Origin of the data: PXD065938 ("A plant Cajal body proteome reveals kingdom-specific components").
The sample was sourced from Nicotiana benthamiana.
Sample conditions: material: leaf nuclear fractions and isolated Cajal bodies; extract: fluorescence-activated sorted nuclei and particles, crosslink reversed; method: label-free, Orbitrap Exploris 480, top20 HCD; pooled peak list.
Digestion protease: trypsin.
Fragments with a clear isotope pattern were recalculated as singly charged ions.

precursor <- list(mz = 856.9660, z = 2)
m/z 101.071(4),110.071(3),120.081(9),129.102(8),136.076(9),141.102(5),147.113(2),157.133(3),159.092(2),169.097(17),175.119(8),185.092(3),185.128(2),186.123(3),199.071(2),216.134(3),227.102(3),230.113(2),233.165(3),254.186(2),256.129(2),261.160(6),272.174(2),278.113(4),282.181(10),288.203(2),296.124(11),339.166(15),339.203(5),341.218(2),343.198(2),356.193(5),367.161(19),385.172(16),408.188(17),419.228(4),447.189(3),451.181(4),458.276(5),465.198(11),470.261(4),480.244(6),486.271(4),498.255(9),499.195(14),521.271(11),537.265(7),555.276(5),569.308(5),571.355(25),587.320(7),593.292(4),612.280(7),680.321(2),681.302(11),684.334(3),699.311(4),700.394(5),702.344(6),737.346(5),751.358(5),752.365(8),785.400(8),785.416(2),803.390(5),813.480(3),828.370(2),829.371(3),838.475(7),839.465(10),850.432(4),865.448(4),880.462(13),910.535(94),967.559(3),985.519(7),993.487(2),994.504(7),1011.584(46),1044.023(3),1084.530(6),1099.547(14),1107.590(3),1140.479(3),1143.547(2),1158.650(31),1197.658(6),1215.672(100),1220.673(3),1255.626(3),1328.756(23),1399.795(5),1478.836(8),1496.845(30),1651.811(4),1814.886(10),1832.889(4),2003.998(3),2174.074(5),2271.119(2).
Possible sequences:
#1 ESPALGFTPLEPSVLR | near certain
Calculated monoisotopic mass: 1711.9145 Da | Error: +1.7 ppm | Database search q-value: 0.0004 | Neutral mass: 1711.917 Da | Order not fixed by the main ion series: E1-S2, P12-V14
Fragment matches:
imm F: 120.081
int. PA-CO: 141.102
int. AL-CO: 157.133
int. PA: 169.097
y1+: 175.119
int. SP: 185.092
int. AL: 185.128
b2-H2O+: 199.071
int. EP: 227.102
int. SPA: 256.129
int. PAL: 282.181
y2+: 288.203
b3-H2O+: 296.124
int. PALG: 339.203
b4-H2O+: 367.161
b4+: 385.172
int. LGFT: 419.228
a5+: 470.261
b5-H2O+: 480.244
int. PALGF: 486.271
b5+: 498.255
b6-H2O+: 537.265
b6+: 555.276
y5+: 571.355
int. PALGFT: 587.320
b7-H2O+: 684.334
y6+: 700.394
b7+: 702.344
b8+: 803.390
y7+: 813.480
y8+: 910.535
y9+: 1011.584
y10+: 1158.650
y11-H2O+: 1197.658
y11+: 1215.672
y12+: 1328.756
y13+: 1399.795
y14-H2O+: 1478.836
y14+: 1496.845